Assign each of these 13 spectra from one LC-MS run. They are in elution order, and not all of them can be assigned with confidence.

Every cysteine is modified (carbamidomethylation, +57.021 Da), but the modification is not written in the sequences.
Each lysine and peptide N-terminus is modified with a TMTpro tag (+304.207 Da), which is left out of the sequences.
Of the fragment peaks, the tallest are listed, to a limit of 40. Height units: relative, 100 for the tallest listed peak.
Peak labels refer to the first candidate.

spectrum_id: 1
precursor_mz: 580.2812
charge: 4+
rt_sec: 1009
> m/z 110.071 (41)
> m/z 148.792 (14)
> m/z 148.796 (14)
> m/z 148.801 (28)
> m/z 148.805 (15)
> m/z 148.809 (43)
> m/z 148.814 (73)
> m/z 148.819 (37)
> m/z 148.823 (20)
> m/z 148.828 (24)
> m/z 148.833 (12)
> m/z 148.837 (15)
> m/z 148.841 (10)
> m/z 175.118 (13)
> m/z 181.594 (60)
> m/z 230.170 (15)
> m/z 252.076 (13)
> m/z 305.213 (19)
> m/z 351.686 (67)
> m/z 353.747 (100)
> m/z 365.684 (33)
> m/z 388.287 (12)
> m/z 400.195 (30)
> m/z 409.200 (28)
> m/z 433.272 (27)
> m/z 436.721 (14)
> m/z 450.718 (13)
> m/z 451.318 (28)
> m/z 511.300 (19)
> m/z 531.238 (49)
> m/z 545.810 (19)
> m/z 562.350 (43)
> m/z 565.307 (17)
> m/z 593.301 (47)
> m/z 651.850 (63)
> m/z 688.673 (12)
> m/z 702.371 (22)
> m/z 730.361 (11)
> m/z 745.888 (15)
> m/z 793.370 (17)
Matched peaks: 451.32 y(1) +K | 353.75 y(3)++ +VR | 511.30 y(6)++ +AED | 433.27 b(1) +Q | 593.30 b(2) +C | 730.36 b(3) +H | 365.68 b(3)++ | 409.20 b(4)++ +S | 545.81 y(7)-H3PO4++ | 651.85 y(9)-H3PO4++ | 745.89 y(11)-H3PO4++ | 400.20 b(4)-H2O++ | 450.72 b(5)-H2O++ | 565.31 a(2) | 702.37 a(3) | 110.07 immonium H | 305.21 intact tag
Peptide call: QCHSTPDS(ph)AEDVRK - 0.80 / QCHST(ph)PDSAEDVRK - 0.15
These differ only in where the modification sits.
Protein's organism: Mus musculus

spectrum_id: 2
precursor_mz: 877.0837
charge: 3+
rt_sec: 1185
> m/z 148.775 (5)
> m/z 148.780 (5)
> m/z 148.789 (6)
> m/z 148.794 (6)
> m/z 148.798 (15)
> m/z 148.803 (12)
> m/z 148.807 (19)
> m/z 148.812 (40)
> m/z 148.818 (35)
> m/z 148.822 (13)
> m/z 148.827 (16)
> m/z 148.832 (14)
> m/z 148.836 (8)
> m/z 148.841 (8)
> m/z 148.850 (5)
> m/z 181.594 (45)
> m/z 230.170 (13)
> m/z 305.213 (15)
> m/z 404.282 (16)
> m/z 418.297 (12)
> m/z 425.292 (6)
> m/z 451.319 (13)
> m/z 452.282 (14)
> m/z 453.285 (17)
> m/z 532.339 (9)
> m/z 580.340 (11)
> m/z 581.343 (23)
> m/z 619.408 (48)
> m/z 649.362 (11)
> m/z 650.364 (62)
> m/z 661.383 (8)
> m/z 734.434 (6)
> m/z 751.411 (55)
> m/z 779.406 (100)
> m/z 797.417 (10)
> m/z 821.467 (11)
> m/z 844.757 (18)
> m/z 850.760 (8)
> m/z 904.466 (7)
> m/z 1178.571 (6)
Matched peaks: 451.32 y(1) +K | 619.41 y(3) +PA | 734.43 y(4) +D | 821.47 y(5) +S | 404.28 b(1) +V | 532.34 b(2) +Q | 661.38 b(3) +E | 904.47 b(5) +QD | 305.21 intact tag
Peptide call: VQEQDS(ph)GQSGSPSHSDPAK - 0.40 / VQEQDSGQSGSPS(ph)HSDPAK - 0.20 / VQEQDSGQSGS(ph)PSHSDPAK - 0.20 / VQEQDSGQS(ph)GSPSHSDPAK - 0.10
These differ only in where the modification sits.

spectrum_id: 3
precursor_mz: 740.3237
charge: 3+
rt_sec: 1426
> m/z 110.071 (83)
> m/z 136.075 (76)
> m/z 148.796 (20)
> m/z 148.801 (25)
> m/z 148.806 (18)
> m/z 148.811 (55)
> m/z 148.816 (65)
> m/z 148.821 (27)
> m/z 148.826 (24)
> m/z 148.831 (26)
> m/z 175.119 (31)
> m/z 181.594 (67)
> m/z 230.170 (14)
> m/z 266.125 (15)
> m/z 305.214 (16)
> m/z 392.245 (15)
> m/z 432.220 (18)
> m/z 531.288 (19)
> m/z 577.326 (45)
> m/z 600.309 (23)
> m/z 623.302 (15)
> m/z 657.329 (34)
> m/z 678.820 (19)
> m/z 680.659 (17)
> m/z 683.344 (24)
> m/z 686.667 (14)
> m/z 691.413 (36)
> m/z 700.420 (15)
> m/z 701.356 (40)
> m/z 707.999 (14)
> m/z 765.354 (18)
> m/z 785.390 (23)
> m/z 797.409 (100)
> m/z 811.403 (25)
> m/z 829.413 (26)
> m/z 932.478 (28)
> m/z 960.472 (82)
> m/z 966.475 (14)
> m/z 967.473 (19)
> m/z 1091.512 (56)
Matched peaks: 175.12 y(1) +R | 392.25 b(1) +S | 577.33 b(3) +QG | 797.41 b(5) +YG | 960.47 b(6) +Y | 1091.51 b(7) +M | 678.82 b(9)++ +HQ | 765.35 y(7)-H3PO4 | 932.48 a(6) | 266.13 internal HQ | 110.07 immonium H | 136.08 immonium Y | 305.21 intact tag
Peptide call: SQGYGYMHQTSVS(ph)SM(ox)R - 0.25 / SQGYGYMHQTS(ph)VSSM(ox)R - 0.20 / SQGYGYMHQTSVSS(ph)M(ox)R - 0.20 / SQGYGYMHQT(ph)SVSSM(ox)R - 0.10
These differ only in where the modification sits.

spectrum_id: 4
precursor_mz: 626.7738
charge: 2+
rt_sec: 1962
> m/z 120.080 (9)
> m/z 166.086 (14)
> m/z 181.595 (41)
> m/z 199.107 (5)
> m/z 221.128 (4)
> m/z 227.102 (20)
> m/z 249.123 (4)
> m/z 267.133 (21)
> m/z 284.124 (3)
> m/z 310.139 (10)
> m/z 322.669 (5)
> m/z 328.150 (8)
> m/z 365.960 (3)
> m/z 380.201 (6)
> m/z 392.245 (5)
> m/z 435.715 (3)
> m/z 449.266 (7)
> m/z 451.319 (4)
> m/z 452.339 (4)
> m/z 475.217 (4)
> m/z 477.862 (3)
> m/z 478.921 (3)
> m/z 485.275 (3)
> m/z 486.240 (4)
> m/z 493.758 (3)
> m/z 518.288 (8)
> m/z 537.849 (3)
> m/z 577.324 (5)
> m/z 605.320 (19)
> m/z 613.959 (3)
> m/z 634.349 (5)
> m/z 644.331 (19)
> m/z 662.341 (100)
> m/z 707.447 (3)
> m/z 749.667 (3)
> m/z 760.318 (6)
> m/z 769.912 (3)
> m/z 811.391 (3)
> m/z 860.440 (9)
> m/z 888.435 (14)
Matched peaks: 166.09 y(1) +F | 267.13 y(2) +T | 392.25 b(1) +S | 449.27 b(2) +G | 760.32 b(5) +S(ph)SG | 249.12 y(2)-H2O | 475.22 y(4)-H2O | 518.29 b(3)-H3PO4 | 605.32 b(4)-H3PO4 | 662.34 b(5)-H3PO4 | 888.44 b(7)-H3PO4 | 199.11 internal PE-CO | 227.10 internal PE | 284.12 internal GPE | 310.14 internal PET-H2O | 328.15 internal PET | 120.08 immonium F
Peptide call: SGS(ph)SGPETF - 0.50 / SGSS(ph)GPETF - 0.45
These differ only in where the modification sits.
Protein's organism: Mus musculus

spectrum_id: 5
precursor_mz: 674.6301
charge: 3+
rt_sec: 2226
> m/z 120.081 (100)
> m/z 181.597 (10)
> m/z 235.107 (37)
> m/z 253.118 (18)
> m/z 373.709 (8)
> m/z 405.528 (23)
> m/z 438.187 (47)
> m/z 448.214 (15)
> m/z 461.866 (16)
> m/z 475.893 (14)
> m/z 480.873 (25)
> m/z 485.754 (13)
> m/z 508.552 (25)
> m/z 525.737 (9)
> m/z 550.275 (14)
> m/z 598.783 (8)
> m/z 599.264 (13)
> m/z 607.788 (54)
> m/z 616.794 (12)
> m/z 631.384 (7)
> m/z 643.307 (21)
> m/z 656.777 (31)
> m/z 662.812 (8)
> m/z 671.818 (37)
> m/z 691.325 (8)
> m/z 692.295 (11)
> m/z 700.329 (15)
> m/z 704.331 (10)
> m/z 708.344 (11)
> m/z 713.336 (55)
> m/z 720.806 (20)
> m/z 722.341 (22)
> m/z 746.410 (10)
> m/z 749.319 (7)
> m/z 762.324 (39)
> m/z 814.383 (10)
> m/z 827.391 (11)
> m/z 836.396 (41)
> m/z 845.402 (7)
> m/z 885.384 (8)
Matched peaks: 253.12 y(2) +FS | 599.26 b(7)++ | 656.78 b(8)++ +D | 692.30 b(9)++ +A | 720.81 b(10)++ +G | 885.38 b(13)++ +TLD | 235.11 y(2)-H2O | 631.38 b(3)-H3PO4 | 746.41 b(4)-H3PO4 | 373.71 b(4)-H3PO4++ | 485.75 b(6)-H3PO4++ | 525.74 b(6)-H2O++ | 550.28 b(7)-H3PO4++ | 607.79 b(8)-H3PO4++ | 643.31 b(9)-H3PO4++ | 671.82 b(10)-H3PO4++ | 722.34 b(11)-H3PO4++ | 762.32 b(11)-H2O++ | 836.40 b(13)-H3PO4++ | 120.08 immonium F
Peptide call: RTS(ph)DSHEDAGTLDFS - 0.55 / RT(ph)SDSHEDAGTLDFS - 0.35 / RTSDS(ph)HEDAGTLDFS - 0.05
These differ only in where the modification sits.
Protein's organism: Mus musculus

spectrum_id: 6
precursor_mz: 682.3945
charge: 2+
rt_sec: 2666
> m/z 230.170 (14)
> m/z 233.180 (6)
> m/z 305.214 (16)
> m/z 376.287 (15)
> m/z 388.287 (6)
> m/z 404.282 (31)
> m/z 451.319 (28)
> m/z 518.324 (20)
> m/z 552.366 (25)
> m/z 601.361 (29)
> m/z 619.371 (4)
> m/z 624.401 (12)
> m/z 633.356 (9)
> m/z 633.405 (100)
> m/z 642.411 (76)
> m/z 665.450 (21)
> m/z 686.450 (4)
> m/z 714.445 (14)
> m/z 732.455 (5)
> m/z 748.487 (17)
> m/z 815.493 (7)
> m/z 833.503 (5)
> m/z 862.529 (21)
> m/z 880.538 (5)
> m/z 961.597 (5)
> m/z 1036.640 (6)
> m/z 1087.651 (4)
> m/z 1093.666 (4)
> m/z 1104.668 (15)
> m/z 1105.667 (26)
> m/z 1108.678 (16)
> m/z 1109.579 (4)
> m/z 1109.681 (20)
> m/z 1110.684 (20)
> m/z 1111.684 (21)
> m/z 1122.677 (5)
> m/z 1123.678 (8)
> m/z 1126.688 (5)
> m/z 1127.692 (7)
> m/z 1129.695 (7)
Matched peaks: 451.32 y(1) +K | 552.37 y(2) +T | 665.45 y(3) +L | 404.28 b(1) +V | 862.53 y(6)-H3PO4 | 601.36 b(4)-H3PO4 | 714.45 b(5)-H3PO4 | 815.49 b(6)-H3PO4 | 376.29 a(1) | 633.41 parent-H3PO4++ | 305.21 intact tag
Peptide call: VAS(ph)GLTK - 0.95
Protein's organism: Mus musculus

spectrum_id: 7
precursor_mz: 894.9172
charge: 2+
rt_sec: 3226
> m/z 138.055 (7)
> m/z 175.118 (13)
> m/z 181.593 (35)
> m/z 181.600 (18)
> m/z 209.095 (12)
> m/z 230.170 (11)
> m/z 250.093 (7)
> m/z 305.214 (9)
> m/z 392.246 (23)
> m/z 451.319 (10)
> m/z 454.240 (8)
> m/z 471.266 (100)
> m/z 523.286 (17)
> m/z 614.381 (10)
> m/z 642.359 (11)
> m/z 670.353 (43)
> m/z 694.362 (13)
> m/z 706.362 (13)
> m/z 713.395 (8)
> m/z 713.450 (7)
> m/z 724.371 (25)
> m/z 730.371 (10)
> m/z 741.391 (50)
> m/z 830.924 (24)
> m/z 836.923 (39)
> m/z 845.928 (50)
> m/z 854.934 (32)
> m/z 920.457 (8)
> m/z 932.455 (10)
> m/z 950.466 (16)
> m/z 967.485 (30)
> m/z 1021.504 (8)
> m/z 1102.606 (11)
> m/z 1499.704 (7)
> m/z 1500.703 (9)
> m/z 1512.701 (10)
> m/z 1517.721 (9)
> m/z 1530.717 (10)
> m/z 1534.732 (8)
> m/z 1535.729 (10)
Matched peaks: 175.12 y(1) +R | 471.27 y(5) | 392.25 b(1) +S | 523.29 b(2) +M | 670.35 b(3) +F | 741.39 b(4) +A | 967.49 b(6) +PE | 454.24 y(5)-NH3 | 724.37 y(8)-H3PO4 | 950.47 y(10)-H3PO4 | 1021.50 y(11)-H3PO4 | 642.36 a(3) | 713.40 a(4) | 845.93 parent-H3PO4++ | 305.21 intact tag
Peptide call: SMFAPEPSS(ph)PGAAR - 0.85 / SMFAPEPS(ph)SPGAAR - 0.15
These differ only in where the modification sits.
Protein's organism: Mus musculus

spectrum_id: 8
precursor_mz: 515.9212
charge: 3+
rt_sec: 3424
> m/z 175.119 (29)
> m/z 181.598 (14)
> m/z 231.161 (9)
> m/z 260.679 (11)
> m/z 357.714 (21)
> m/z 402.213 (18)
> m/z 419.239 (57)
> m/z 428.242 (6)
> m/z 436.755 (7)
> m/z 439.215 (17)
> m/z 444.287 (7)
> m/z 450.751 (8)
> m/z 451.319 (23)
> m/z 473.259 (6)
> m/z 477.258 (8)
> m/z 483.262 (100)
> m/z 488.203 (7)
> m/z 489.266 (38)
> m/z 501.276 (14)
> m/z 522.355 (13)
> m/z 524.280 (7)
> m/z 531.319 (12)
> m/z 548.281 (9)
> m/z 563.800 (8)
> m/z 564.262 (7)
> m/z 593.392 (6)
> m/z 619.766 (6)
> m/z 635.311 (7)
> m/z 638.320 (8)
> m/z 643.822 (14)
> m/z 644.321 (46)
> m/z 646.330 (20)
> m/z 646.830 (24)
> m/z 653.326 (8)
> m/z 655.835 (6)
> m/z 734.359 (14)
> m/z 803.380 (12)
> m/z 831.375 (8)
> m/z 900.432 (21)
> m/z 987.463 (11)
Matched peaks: 175.12 y(1) +R | 419.24 y(3) +PF | 548.28 y(4) +E | 734.36 y(5) +W | 231.16 b(1)++ +R | 564.26 b(6)++ | 402.21 y(3)-NH3 | 803.38 y(6)-H3PO4 | 900.43 y(7)-H3PO4 | 987.46 y(8)-H3PO4 | 531.32 b(2)-NH3 | 357.71 b(4)-H3PO4++ | 450.75 b(5)-H3PO4++ | 563.80 b(7)-H3PO4++ | 483.26 parent-H3PO4+++
Peptide call: RSPS(ph)WEPFR - 0.98
Protein's organism: Mus musculus

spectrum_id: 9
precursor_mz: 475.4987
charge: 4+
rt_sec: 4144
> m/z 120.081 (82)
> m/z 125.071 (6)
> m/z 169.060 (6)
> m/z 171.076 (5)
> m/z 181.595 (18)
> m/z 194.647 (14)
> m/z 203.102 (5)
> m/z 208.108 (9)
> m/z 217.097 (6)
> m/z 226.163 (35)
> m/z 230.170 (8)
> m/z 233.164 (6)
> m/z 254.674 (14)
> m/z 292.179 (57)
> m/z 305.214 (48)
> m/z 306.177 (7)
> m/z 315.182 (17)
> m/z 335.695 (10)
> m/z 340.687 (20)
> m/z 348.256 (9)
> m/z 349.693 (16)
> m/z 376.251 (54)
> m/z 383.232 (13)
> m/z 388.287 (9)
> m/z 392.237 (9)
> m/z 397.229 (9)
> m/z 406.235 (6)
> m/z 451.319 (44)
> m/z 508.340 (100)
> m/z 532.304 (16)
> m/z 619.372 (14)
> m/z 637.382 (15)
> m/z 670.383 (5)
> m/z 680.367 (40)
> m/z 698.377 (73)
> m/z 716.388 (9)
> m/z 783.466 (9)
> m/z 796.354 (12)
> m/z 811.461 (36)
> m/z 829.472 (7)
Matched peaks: 451.32 y(1) +K | 226.16 y(1)++ | 508.34 y(2) +G | 254.67 y(2)++ | 637.38 y(3) +E | 376.25 b(1) +A | 619.37 y(3)-H2O | 532.30 b(3)-H3PO4 | 716.39 b(5)-H3PO4 | 796.35 b(5)-H2O | 829.47 b(6)-H3PO4 | 348.26 a(1) | 120.08 immonium F | 305.21 intact tag
Peptide call: ASS(ph)PSLFSTEGK - 0.85 / AS(ph)SPSLFSTEGK - 0.15
These differ only in where the modification sits.
Protein's organism: Mus musculus

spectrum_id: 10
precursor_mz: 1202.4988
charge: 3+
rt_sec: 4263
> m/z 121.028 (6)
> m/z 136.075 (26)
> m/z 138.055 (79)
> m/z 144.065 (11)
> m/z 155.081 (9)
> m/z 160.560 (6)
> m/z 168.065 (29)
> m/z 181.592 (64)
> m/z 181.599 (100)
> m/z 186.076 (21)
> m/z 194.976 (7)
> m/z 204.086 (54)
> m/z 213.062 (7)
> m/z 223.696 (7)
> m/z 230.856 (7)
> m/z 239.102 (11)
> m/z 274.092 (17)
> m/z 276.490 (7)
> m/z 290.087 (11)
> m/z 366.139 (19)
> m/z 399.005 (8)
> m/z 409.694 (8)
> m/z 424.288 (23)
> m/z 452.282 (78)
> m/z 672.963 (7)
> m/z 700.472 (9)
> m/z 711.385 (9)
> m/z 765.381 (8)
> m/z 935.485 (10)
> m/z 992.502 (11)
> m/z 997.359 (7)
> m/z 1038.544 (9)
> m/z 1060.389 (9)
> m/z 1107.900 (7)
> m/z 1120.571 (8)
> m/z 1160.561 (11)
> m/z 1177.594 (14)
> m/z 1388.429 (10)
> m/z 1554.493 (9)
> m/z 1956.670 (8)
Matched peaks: 239.10 y(2) +YG | 452.28 b(1) +F | 935.49 b(6) | 992.50 b(7) +G | 1120.57 b(9) +GA | 1177.59 b(10) +G | 1160.56 b(10)-NH3 | 424.29 a(1) | 136.08 immonium Y
Peptide call: FPSGNQGGAGPSQGSGGGTGGS(ph)VYTEDNDDDLYG as its M+1 isotope - 0.15 / FPSGNQGGAGPS(ph)QGSGGGTGGSVYTEDNDDDLYG as its M+1 isotope - 0.15 / FPSGNQGGAGPSQGS(ph)GGGTGGSVYTEDNDDDLYG as its M+1 isotope - 0.10 / FPSGNQGGAGPSQGSGGGT(ph)GGSVYTEDNDDDLYG as its M+1 isotope - 0.05
These differ only in where the modification sits.

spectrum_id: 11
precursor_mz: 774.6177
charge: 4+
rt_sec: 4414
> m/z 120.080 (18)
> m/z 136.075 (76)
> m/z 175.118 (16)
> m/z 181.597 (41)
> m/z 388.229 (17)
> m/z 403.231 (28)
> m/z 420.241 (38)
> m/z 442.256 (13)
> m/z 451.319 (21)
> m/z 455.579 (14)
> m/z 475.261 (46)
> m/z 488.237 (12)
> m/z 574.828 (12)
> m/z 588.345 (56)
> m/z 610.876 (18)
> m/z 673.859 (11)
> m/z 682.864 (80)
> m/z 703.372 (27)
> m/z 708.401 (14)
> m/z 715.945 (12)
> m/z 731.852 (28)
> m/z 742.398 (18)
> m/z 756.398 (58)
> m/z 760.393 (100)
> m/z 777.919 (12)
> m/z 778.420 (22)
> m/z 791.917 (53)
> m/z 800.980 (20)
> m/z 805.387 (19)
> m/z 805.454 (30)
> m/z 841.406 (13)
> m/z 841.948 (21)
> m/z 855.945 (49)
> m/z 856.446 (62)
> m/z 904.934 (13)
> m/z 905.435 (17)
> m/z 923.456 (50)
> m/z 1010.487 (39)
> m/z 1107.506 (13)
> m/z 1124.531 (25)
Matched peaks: 175.12 y(1) +R | 388.23 y(4) +GGV | 475.26 y(5) +S | 588.35 y(6) +I | 703.37 y(7) +D | 760.39 y(8) +G | 923.46 y(9) +Y | 1010.49 y(10) +S | 1124.53 y(11) +N | 420.24 b(1) +N(deam) | 442.26 b(5)++ | 731.85 b(10)++ | 488.24 b(10)+++ | 805.39 b(11)++ +F | 904.93 b(13)++ +AQ | 1107.51 y(11)-NH3 | 574.83 b(8)-H3PO4++ | 682.86 b(10)-H3PO4++ | 756.40 b(11)-H3PO4++ | 791.92 b(12)-H3PO4++ | 855.95 b(13)-H3PO4++ | 120.08 immonium F | 136.08 immonium Y | 856.45 b(13)-H3PO4++ isotope | 905.44 b(13)++ isotope
Peptide call: N(deam)GLHRPVS(ph)TDFAQYNSYGDISGGVR - 0.90
Protein's organism: Mus musculus

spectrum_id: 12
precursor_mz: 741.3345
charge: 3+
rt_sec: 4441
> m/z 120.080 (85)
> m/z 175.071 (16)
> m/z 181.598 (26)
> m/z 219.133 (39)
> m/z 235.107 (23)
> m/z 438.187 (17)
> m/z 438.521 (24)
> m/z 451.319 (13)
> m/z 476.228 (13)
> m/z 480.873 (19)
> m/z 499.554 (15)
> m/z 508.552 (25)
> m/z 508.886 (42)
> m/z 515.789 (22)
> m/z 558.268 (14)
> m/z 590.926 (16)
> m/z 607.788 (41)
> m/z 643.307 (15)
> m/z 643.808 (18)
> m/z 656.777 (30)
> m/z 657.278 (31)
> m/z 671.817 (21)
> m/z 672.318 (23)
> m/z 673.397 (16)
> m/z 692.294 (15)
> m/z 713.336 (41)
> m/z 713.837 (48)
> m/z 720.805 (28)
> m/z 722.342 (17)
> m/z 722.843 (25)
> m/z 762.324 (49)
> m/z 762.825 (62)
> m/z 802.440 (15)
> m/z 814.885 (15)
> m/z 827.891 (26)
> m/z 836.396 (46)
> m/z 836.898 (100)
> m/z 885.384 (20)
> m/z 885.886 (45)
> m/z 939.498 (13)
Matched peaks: 219.13 y(2) +SL | 656.78 b(8)++ | 692.29 b(9)++ +A | 720.81 b(10)++ +G | 885.38 b(13)++ +TLD | 607.79 b(8)-H3PO4++ | 643.31 b(9)-H3PO4++ | 671.82 b(10)-H3PO4++ | 722.34 b(11)-H3PO4++ | 762.32 b(11)-H2O++ | 836.40 b(13)-H3PO4++ | 175.07 internal SS | 235.11 internal FS | 120.08 immonium F | 643.81 b(9)-H3PO4++ isotope | 657.28 b(8)++ isotope | 672.32 b(10)-H3PO4++ isotope | 722.84 b(11)-H3PO4++ isotope | 762.83 b(11)-H2O++ isotope
Peptide call: RTSDS(ph)HEDAGTLDFSSL - 0.70 / RTS(ph)DSHEDAGTLDFSSL - 0.10 / RT(ph)SDSHEDAGTLDFSSL - 0.05
These differ only in where the modification sits.
Protein's organism: Mus musculus

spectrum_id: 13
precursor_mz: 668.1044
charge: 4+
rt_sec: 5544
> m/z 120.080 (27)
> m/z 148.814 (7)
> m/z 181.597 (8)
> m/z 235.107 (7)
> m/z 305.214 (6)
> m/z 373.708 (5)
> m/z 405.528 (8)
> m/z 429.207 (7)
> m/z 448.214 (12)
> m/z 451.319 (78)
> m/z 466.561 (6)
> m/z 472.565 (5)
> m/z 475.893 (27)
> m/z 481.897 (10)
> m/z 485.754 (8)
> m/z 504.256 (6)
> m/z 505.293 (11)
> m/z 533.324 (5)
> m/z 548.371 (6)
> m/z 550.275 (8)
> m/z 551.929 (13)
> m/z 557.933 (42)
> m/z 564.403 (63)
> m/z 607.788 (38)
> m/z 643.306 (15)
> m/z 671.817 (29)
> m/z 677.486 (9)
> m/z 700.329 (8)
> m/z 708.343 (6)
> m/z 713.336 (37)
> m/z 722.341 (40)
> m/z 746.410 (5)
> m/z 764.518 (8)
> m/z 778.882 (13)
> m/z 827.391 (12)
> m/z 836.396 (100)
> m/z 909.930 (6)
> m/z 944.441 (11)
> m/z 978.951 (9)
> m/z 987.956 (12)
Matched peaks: 451.32 y(1) +K | 564.40 y(2) +L | 677.49 y(3) +L | 764.52 y(4) +S | 746.41 b(4) | 373.71 b(4)++ | 485.75 b(6)++ +SH | 550.28 b(7)++ +E | 607.79 b(8)++ +D | 405.53 b(8)+++ | 643.31 b(9)++ +A | 429.21 b(9)+++ | 671.82 b(10)++ +G | 448.21 b(10)+++ | 722.34 b(11)++ +T | 481.90 b(11)+++ | 778.88 b(12)++ +L | 836.40 b(13)++ +D | 557.93 b(13)+++ | 909.93 b(14)++ +F | 713.34 b(11)-H2O++ | 827.39 b(13)-H2O++ | 944.44 b(15)-H2O++ | 987.96 b(16)-H2O++ | 235.11 internal FS | 120.08 immonium F | 305.21 intact tag
Peptide call: RTS(-h2o)DSHEDAGTLDFSSLLK - 0.50 / RT(-h2o)SDSHEDAGTLDFSSLLK - 0.30 / RTSD(-h2o)SHEDAGTLDFSSLLK - 0.05
These differ only in where the modification sits.
Protein's organism: Mus musculus

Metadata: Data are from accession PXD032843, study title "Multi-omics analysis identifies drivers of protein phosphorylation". The sample analysed here came from Mus musculus. The sample: strain: Collaborative Cross strains (mixed in multiplex); material: heart; treatment: fasted 6 hours; extract: Fe-NTA phosphopeptide enrichment; multiplexed samples: male and female mice of 58 Collaborative Cross strains plus pooled reference. The enzyme used for digestion was trypsin. Fragmentation = HCD.